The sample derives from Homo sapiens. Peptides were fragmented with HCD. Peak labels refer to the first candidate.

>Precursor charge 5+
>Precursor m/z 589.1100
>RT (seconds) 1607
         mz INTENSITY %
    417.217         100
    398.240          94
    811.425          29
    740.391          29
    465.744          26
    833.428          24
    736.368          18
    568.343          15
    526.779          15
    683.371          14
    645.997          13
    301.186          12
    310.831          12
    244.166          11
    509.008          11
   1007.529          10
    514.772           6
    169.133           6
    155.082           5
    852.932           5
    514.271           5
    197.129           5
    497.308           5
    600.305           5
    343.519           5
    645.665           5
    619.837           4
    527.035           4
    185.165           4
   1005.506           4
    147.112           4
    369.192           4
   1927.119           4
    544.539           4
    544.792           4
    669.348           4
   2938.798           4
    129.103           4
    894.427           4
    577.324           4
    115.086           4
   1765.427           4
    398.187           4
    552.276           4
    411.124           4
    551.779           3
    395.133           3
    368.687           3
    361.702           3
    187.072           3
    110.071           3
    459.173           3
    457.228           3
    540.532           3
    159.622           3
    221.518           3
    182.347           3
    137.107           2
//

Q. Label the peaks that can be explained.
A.
mz,ion
417.217,b8++
398.240,y4+
811.425,y9+
740.391,y8+
465.744,b9++
833.428,b8+
568.343,y6+
683.371,y7+
301.186,y3+
244.166,y2+
514.772,b10++ iso1
169.133,PV-CO internal
155.082,PG internal
852.932,y17++
514.271,b10++
197.129,PV internal
497.308,y5+
645.665,b18+++
147.112,y1+
129.103,y1-H2O+
187.072,DA internal
110.071,imm H
457.228,b9-NH3++

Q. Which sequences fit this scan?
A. PPGRPEAQPPPLSSEHKEPVAGDAVPGPK
Match confidence: 0.99
Alternative assignments: none